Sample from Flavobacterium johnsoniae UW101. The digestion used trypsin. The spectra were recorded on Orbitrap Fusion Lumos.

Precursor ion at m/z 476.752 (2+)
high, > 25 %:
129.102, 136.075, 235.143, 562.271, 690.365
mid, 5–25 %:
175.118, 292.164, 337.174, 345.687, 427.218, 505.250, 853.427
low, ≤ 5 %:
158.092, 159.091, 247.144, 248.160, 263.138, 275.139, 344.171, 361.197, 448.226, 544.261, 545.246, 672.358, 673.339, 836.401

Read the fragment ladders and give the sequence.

A precursor at m/z 476.752 with charge 2+ means a neutral mass of 951.489 Da.

y-ion series, C-terminus onward, starting at 19.018 (water plus a proton):
y1 175.118: +156.100 = R
y2 361.197: +186.079 = W
y3 448.226: +87.029 = S
y4 505.250: +57.024 = G
y5 562.271: +57.021 = G
y6 690.365: +128.094 = K
y7 853.427: +163.062 = Y
MH+ - last y ion: 99.07 = V

Result: VYKGGSWR, 951.493 Da (calculated).

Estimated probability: 0.99
Annotated peaks: 136.075 imm Y; 158.092 y1-NH3; 159.091 imm W; 175.118 y1; 235.143 a2; 263.138 b2; 292.164 internal YK; 337.174 y6-NH3++; 344.171 y2-NH3; 345.687 y6++; 361.197 y2; 427.218 y7++; 448.226 y3; 505.250 y4; 544.261 y5-H2O; 545.246 y5-NH3; 562.271 y5; 672.358 y6-H2O; 673.339 y6-NH3; 690.365 y6; 836.401 y7-NH3; 853.427 y7